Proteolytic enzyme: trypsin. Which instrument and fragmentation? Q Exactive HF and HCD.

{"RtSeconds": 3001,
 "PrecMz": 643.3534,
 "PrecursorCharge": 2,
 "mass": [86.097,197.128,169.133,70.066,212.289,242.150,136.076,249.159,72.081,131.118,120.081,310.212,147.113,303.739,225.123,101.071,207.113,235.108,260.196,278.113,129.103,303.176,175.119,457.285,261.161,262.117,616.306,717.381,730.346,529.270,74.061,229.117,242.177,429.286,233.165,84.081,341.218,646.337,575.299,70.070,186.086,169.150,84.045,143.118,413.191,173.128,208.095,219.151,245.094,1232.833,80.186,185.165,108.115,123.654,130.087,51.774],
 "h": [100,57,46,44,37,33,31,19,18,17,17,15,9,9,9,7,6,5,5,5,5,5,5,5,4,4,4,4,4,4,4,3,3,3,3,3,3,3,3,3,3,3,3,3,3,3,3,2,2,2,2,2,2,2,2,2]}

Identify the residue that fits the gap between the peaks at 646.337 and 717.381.
The observed gap, 71.044, agrees with the residue mass of alanine (A), 71.037.

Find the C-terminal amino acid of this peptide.
Lysine, i.e. K.

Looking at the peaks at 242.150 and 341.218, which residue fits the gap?
The two peaks differ by 99.068; this matches valine (V), residue mass 99.068.

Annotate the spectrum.
147.113 is y1+ | 260.196 is y2+ | 575.299 is y5+ | 646.337 is y6+ | 717.381 is y7+ | 242.150 is b2+ | 341.218 is b3+ | 129.103 is y1-H2O+ | 130.087 is y1-NH3+ | 225.123 is b2-NH3+ | 72.081 is immonium V | 84.045 is immonium E-H2O | 84.081 is immonium K-NH3 | 86.097 is immonium L/I | 101.071 is immonium Q

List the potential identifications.
LQVEVAAGEELK (confidence 0.99)